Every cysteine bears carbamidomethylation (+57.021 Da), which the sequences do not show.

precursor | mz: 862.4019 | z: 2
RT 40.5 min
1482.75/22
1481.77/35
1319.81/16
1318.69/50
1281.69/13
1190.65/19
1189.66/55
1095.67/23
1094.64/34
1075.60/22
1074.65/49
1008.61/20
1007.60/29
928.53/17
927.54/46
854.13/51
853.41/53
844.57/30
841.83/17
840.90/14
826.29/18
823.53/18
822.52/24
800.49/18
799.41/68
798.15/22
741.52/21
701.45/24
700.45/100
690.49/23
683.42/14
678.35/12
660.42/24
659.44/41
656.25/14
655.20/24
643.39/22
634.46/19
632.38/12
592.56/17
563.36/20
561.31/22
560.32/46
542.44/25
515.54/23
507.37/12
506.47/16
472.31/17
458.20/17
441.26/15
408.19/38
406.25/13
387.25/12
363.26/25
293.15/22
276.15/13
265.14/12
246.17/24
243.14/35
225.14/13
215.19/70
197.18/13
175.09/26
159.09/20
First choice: EIYEDFQVGTTHER
How sure: almost certain
Modified residues: none; Formula: C75H110N20O27; Calculated mass: 1722.7849 Da; Matched intensity: 55%; Backbone bonds with an ion: 12 of 13; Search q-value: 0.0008; Species: Trypanosoma brucei; Observed mass: 1722.789 Da
Peak annotations:
| m/z | ion |
|---|---|
| 175.09 | y1 |
| 215.19 | a2 |
| 225.14 | b2-18 |
| 243.14 | b2 |
| 406.25 | b3 |
| 441.26 | y3 |
| 542.44 | y4 |
| 632.38 | b5-18 |
| 643.39 | y5 |
| 683.42 | y6-17 |
| 700.45 | y6 |
| 701.45 | y6 isotope |
| 741.52 | y12(2+) |
| 798.15 | y13(2+) |
| 799.41 | y7 |
| 800.49 | y7 isotope |
| 853.41 | parent-18(2+) |
| 927.54 | y8 |
| 928.53 | y8 isotope |
| 1007.60 | b8-17 |
| 1008.61 | b8-17 isotope |
| 1074.65 | y9 |
| 1075.60 | y9 isotope |
| 1189.66 | y10 |
| 1190.65 | y10 isotope |
| 1318.69 | y11 |
| 1319.81 | y11 isotope |
| 1481.77 | y12 |
| 1482.75 | y12 isotope |

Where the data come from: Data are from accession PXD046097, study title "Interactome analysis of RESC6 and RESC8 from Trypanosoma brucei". The sample derives from Trypanosoma brucei. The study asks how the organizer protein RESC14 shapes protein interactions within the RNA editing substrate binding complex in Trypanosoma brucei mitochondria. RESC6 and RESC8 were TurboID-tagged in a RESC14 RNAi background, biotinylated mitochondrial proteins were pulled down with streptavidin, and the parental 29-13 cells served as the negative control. Experimental condition: strain: procyclic form 29-13; material: mitochondrial extract; extract: streptavidin pulldown of biotinylated proteins; genotype: RESC8-TurboID, RESC14 RNAi. Digestion of the proteins employed trypsin. Instrument: Orbitrap Fusion Lumos; fragmentation: HCD. MS2 resolution: low (0.5 m/z tolerance).